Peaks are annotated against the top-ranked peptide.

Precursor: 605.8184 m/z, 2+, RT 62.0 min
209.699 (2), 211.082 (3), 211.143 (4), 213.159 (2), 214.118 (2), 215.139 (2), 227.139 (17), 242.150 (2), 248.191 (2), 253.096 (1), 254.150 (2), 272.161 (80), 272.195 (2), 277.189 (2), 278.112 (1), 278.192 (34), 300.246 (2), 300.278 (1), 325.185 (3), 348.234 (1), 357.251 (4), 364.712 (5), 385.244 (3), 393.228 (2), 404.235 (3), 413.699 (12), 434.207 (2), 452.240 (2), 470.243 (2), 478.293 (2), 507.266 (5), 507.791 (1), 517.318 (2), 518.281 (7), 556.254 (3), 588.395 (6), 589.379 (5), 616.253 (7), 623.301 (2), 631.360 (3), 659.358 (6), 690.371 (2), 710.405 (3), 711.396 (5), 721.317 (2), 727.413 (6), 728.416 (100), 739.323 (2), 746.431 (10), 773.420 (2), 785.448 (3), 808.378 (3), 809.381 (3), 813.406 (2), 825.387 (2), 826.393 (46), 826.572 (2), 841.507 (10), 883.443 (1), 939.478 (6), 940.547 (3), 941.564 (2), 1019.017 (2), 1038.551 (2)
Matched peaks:
| m/z | ion |
|---|---|
| 211.143 | int IP |
| 213.159 | int VI |
| 254.150 | b3-H2O |
| 272.161 | b3 |
| 278.192 | y2 |
| 325.185 | int PIN |
| 357.251 | a4 |
| 364.712 | y7-H3PO4(2+) |
| 385.244 | b4 |
| 404.235 | y4-H3PO4 |
| 413.699 | y7(2+) |
| 470.243 | y8(2+) |
| 518.281 | y5-H3PO4 |
| 616.253 | y5 |
| 631.360 | y6-H3PO4 |
| 728.416 | y7-H3PO4 |
| 808.378 | y7-H2O |
| 826.393 | y7 |
| 841.507 | y8-H3PO4 |
| 939.478 | y8 |
| 1038.551 | y9 |
Top hit: TAVIPINGS[Phospho]PR[Label:13C(6)]
Estimated confidence: almost certain
Formula: C43[13C]6H86N15O18P | Precursor mass error: +0.7 ppm | Bond coverage: 5 of 10 | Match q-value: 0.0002 | Neutral mass: 1209.622 Da | Residues the ladder does not order: T1-A2, P5-I6, N7-S9, P10-R11

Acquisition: This sample is of Homo sapiens origin. Sample conditions: strain: Jurkat (CD22BBz CAR clone) co-incubated with NALM6; material: cells; time: 15 min co-incubation; extract: phosphopeptides (TiO2 and Fe-NTA enrichment); fraction: high pH fraction 5. Digestion: trypsin. Fragmentation by HCD; spectra measured on Q Exactive HF-X.